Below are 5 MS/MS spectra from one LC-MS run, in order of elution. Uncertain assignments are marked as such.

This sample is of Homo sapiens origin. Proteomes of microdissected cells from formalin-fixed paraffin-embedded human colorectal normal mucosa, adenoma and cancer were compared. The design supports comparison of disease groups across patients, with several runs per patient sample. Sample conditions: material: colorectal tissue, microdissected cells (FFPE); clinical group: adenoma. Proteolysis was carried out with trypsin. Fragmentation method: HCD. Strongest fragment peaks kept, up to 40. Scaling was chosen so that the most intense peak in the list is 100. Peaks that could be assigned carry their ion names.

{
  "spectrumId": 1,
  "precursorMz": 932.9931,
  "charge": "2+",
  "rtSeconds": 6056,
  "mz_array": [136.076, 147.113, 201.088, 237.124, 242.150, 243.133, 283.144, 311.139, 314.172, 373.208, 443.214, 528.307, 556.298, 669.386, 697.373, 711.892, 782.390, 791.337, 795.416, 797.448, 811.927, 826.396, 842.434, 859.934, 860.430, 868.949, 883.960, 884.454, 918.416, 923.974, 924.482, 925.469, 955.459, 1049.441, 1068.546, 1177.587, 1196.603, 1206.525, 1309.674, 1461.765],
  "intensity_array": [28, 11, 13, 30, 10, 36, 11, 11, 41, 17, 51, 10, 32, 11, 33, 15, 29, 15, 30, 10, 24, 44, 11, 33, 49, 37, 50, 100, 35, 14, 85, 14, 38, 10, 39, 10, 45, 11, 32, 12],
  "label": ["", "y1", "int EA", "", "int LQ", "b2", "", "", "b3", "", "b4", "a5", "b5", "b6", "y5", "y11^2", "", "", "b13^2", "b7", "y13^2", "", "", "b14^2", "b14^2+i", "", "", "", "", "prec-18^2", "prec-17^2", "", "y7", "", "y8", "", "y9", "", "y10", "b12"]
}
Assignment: LEAELLQIEERHQEK
Est. probability: 0.99
Monoisotopic mass: 1863.9690 Da | Intensity explained: 59% | Protein: SWI/SNF-related matrix-associated actin-dependent regulator of chromatin subfamily E member 1 (SMARCE1, Q969G3) | Protein positions: 241-255 | Measured neutral mass: 1863.972 Da

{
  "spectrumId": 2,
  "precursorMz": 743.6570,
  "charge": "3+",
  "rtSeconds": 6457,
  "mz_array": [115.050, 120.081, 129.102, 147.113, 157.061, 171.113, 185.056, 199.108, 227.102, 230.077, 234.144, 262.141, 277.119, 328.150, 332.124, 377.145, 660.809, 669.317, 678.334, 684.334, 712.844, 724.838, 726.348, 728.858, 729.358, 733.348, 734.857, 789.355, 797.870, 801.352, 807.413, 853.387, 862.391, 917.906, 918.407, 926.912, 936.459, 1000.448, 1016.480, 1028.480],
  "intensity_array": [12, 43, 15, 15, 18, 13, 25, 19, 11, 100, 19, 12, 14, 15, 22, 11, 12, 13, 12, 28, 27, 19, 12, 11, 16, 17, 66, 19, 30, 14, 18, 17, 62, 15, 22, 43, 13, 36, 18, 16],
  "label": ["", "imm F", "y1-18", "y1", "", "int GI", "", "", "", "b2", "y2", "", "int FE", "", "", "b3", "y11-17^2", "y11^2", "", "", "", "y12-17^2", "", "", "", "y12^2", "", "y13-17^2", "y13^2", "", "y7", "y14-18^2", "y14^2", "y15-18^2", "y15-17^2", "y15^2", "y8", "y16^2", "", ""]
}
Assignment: N(deam)NFEEEQQC(cam)LESC(cam)RGISK
Est. probability: 0.60
Competing matches: NN(deam)FEEEQQC(cam)LESC(cam)RGISK, 0.40
The doubt is over which residue is modified.
Protein: Kunitz-type protease inhibitor 1 (SPINT1, O43278) | Protein positions: 429-446 | Measured neutral mass: 2227.949 Da

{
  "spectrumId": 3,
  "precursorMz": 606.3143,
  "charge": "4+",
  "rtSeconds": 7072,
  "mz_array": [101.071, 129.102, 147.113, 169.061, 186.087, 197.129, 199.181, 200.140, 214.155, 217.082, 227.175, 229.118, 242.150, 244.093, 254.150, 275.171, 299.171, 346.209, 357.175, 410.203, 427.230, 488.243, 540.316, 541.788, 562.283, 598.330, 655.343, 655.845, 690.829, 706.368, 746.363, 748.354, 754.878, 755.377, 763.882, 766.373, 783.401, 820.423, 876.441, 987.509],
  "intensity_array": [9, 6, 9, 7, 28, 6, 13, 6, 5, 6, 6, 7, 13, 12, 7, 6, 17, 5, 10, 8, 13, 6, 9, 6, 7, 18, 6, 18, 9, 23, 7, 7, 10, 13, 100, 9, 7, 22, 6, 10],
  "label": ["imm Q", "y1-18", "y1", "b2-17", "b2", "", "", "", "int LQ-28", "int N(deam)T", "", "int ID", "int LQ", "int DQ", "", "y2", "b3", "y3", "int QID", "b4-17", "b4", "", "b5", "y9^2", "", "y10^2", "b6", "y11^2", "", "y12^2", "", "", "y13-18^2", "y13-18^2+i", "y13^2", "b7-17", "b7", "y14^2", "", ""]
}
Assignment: ANLQIDQIN(deam)TDLNLERSHAQK
Est. probability: 0.99
Monoisotopic mass: 2421.2248 Da | Intensity explained: 82% | Protein: Myosin-9 (MYH9, P35579) | Protein positions: 1755-1775 | Measured neutral mass: 2421.228 Da

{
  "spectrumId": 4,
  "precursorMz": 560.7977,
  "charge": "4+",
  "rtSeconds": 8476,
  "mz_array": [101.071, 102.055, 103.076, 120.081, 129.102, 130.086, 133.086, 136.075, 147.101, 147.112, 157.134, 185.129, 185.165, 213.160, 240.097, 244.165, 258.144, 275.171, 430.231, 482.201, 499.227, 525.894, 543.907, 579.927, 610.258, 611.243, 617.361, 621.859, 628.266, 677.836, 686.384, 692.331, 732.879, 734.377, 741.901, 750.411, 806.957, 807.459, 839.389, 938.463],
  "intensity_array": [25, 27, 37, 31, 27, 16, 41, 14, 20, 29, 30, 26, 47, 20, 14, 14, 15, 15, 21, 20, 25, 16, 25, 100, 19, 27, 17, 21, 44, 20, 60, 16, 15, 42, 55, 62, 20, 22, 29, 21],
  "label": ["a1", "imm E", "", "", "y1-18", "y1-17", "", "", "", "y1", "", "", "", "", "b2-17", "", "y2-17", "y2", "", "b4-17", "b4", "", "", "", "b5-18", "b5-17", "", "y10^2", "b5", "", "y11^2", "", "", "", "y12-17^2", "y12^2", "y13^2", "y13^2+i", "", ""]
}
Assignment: QQNQELQEQLRSLEQLQK
Est. probability: 0.90
Monoisotopic mass: 2239.1557 Da | Intensity explained: 47% | Protein: Nuclear mitotic apparatus protein 1 (NUMA1, Q14980) | Protein positions: 1626-1643 | Measured neutral mass: 2239.162 Da

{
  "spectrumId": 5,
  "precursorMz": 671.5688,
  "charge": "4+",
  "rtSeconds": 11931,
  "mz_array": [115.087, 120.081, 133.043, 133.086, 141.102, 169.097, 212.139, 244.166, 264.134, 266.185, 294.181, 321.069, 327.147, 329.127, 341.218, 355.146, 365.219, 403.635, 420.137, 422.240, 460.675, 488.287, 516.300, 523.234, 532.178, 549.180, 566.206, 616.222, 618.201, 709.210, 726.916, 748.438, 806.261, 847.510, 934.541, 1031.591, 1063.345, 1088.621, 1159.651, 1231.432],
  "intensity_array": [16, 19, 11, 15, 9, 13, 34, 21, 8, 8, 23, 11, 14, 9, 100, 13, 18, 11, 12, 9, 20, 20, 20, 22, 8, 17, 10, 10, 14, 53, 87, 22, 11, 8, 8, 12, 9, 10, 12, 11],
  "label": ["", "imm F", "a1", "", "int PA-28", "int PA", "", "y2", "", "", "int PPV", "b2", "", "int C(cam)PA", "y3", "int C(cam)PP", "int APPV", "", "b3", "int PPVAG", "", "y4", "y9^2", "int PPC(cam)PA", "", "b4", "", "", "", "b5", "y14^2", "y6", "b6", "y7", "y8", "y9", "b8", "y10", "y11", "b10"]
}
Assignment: C(cam)C(cam)VEC(cam)PPC(cam)PAPPVAGPSVFLFPPK
Est. probability: 0.99
Monoisotopic mass: 2682.2467 Da | Intensity explained: 78% | Protein: Immunoglobulin heavy constant gamma 2 (IGHG2, P01859) | Protein positions: 102-125 | Measured neutral mass: 2682.246 Da